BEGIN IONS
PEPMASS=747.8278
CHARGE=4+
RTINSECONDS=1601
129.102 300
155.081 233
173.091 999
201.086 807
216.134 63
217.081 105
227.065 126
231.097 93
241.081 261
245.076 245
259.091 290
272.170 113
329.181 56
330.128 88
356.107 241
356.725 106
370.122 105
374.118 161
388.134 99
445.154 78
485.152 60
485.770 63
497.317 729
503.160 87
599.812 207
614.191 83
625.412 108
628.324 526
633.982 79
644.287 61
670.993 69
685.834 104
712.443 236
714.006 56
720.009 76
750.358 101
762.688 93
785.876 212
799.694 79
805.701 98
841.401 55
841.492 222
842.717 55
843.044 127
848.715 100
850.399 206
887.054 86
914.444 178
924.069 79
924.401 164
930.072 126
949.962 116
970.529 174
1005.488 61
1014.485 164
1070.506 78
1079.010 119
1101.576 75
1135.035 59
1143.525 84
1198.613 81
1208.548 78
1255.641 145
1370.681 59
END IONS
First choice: AEEDEEEEEAKEAEDGPMEESKPKPR
Estimated probability: 99%
PTMs: none
Chemical formula: C121H190N32O54S
Precursor mass error: -0.2 ppm
Protein match: Troponin T, cardiac muscle (TNNT2, P45379)
Taxon: Homo sapiens
Order not shown by the fragments: A1-E2, P23-K24, P25-R26
Peak labels: int GP at 155.08, a2 at 173.09, b2 at 201.09, int SK at 216.13, int ES at 217.08, int ED-H2O at 227.07, int EE-CO at 231.10, int EE-H2O at 241.08, int ED at 245.08, int EE at 259.09, y2 at 272.17, int EAK at 329.18, b3 at 330.13, int EED-H2O at 356.11, y6^2+ at 356.73, int EEE-H2O at 370.12, int EED at 374.12, int EEE at 388.13, b4 at 445.15, y8^2+ at 485.77, y4 at 497.32, int EEDE at 503.16, y10^2+ at 599.81, y5 at 625.41, y11^2+ at 628.32, y12^2+ at 685.83, y6 at 712.44, y13^2+ at 750.36, y20^3+ at 762.69, y14^2+ at 785.88, y21^3+ at 805.70, y7 at 841.49, y22^3+ at 848.72, y15^2+ at 850.40, y23^3+ at 887.05, y16^2+ at 914.44, y24^3+ at 930.07, y17^2+ at 949.96, y8 at 970.53, y18-H2O^2+ at 1005.49, y18^2+ at 1014.49, y19^2+ at 1079.01, y9 at 1101.58, y20^2+ at 1143.53, y10 at 1198.61, y11 at 1255.64

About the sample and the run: The origin of the sample is Homo sapiens. Sample conditions: clinical group: histologically normal; time: fetal; material: heart; extract: basic reversed-phase peptide fractionation; method: basic reversed-phase fractionation, LTQ Orbitrap Elite; fraction: 19. enzyme=trypsin. Method used for fragmentation: HCD.